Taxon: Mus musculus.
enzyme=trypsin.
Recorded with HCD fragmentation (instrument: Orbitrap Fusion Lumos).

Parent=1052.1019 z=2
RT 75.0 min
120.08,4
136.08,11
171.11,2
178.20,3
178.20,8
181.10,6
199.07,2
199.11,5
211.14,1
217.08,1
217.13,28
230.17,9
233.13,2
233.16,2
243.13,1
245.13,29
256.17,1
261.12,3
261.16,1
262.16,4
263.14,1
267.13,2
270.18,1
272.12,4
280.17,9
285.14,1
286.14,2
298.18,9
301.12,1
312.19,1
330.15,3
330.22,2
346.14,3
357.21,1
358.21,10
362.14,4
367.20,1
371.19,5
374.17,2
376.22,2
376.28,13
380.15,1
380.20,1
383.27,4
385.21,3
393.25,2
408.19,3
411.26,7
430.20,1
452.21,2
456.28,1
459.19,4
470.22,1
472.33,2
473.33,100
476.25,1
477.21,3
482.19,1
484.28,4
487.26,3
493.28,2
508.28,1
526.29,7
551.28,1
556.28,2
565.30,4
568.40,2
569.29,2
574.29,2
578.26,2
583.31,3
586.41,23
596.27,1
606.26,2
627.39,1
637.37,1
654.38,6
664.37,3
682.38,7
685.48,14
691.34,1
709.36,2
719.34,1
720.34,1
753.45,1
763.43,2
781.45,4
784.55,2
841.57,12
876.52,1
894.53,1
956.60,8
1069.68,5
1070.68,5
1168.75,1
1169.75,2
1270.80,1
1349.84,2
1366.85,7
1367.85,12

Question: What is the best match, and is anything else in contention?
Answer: ESYPFLPTVIDGVVLPK[TMT6plex]
Chance of being right: 0.99

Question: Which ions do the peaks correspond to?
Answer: [(376.28, "y(1)"), (473.33, "y(2)"), (586.41, "y(3)"), (685.48, "y(4)"), (784.55, "y(5)"), (841.57, "y(6)"), (956.60, "y(7)"), (1069.68, "y(8)"), (1168.75, "y(9)"), (1366.85, "y(11)"), (217.08, "b(2)"), (380.15, "b(3)"), (568.40, "y(3)-H2O"), (199.07, "b(2)-H2O"), (362.14, "b(3)-H2O"), (459.19, "b(4)-H2O"), (606.26, "b(5)-H2O"), (719.34, "b(6)-H2O"), (171.11, "int. PT-CO"), (181.10, "int. PT-H2O"), (199.11, "int. PT"), (211.14, "int. LP"), (217.13, "int. PF-CO"), (233.13, "int. YP-CO"), (233.16, "int. FL-CO"), (245.13, "int. PF"), (256.17, "int. GVV"), (261.12, "int. YP"), (261.16, "int. FL"), (272.12, "int. DGV"), (280.17, "int. PTV-H2O"), (286.14, "int. IDG"), (298.18, "int. PTV"), (312.19, "int. LPT"), (358.21, "int. PFL"), (371.19, "int. DGVV"), (385.21, "int. VIDG"), (408.19, "int. YPF"), (411.26, "int. LPTV"), (526.29, "int. PTVID"), (583.31, "int. PTVIDG"), (120.08, "imm. F"), (136.08, "imm. Y"), (230.17, "tag ion"), (1070.68, "y(8) iso1"), (1169.75, "y(9) iso1")]

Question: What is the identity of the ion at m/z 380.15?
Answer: m/z 380.15 is b(3): the first 3 residues (ESY), charge 1+.

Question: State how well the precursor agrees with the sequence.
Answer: The deviation from the calculated m/z of 1052.1006 is +1.2 ppm.

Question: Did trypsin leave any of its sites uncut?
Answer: No site was missed.